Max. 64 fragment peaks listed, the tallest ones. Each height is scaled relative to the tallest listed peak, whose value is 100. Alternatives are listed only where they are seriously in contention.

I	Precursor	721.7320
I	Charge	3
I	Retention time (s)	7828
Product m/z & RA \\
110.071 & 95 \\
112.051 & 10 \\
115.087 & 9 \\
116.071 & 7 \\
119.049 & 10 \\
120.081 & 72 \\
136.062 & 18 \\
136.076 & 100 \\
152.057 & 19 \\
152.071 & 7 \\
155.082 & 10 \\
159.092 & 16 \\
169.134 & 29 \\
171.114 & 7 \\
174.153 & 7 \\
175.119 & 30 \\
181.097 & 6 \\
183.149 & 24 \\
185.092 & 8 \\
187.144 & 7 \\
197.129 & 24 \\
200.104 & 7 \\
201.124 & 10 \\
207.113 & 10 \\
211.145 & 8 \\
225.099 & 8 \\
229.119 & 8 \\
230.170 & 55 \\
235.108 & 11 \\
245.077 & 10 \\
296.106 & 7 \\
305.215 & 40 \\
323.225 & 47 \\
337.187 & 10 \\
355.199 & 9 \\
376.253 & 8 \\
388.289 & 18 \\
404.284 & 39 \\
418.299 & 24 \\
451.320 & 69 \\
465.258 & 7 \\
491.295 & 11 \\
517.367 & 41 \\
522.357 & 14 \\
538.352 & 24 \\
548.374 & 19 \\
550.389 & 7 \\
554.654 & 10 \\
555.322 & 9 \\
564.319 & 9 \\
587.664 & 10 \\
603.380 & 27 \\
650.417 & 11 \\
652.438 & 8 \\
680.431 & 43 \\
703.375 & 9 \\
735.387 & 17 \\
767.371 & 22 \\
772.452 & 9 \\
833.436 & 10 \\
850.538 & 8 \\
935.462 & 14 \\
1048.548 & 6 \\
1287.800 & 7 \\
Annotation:
| m/z | ion |
|---|---|
| 451.320 | y1 +K(+304.21) |
| 538.352 | y2 +S |
| 772.452 | y4 +SF |
| 491.295 | b1 +(+304.21)-W |
| 767.371 | b3 +M(+15.99)E |
| 935.462 | b5 +PA |
| 1048.548 | b6 +I |
| 703.375 | b3-CH4SO |
| 120.081 | imm(F) |
| 159.092 | imm(W) |
| 305.215 | whole tag |
Peptide: (+304.21)-WM(+15.99)EPAIPVFSFSK(+304.21)
Confidence: 0.99
Modified residues: a TMTpro tag on the N-terminus, oxidation on M2 and a TMTpro tag on K13
Formula: C91[13C]14H157N17[15N]4O25S
Calculated monoisotopic mass: 2162.1731 Da
Precursor error: +0.5 ppm
Measured neutral mass: 2162.174 Da
Order taken from the database: M2-E3, P4-A5, P7-F9, S10-F11

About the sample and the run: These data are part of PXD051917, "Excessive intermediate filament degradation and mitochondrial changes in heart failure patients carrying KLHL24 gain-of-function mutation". Taxonomy: Homo sapiens. Protease for the digest: trypsin. Instrument: Orbitrap Exploris 480; fragmentation: HCD.